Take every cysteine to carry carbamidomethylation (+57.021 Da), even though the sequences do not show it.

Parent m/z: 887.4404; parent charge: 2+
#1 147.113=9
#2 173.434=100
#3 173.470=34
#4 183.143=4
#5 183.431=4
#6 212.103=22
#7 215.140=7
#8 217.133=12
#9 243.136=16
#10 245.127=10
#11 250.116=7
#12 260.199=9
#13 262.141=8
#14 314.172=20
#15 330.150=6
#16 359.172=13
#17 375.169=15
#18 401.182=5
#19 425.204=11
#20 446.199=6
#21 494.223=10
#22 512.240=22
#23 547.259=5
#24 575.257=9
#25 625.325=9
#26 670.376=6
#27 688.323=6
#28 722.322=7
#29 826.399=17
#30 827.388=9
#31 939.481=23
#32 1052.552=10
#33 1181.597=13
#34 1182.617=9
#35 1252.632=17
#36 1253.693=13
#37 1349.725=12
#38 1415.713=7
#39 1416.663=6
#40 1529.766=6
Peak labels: y1 = 147.113; y2 = 262.141; y3 = 425.204; y4 = 512.240; y5 = 625.325; y7 = 826.399; y8 = 939.481; y9 = 1052.552; y10 = 1181.597; y11 = 1252.632; y12 = 1415.713; y13 = 1529.766; b2 = 245.127; b3 = 359.172; b6 = 722.322; y4-H2O = 494.223; b5-H2O = 575.257; a2 = 217.133; int. PN = 212.103; int. EI-CO = 215.140; int. EI = 243.136; int. AEI = 314.172; int. PNY = 375.169
Top hit: FPNYAEILSNISYDK
P(correct): 99%
Molecular formula: C82H120N18O26 | Calculated monoisotopic mass: 1772.8621 Da | Error: +2.3 ppm | Matched intensity: 55% | Bond coverage: 12 of 14 | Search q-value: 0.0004 | Residues the ladder does not order: F1-P2, S9-N10

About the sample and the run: Sample species: Fusobacterium nucleatum subsp. nucleatum ATCC 23726. Conditions of this sample: strain: ATCC 23726. The protease used was trypsin. Recorded with HCD fragmentation (instrument: Orbitrap Fusion).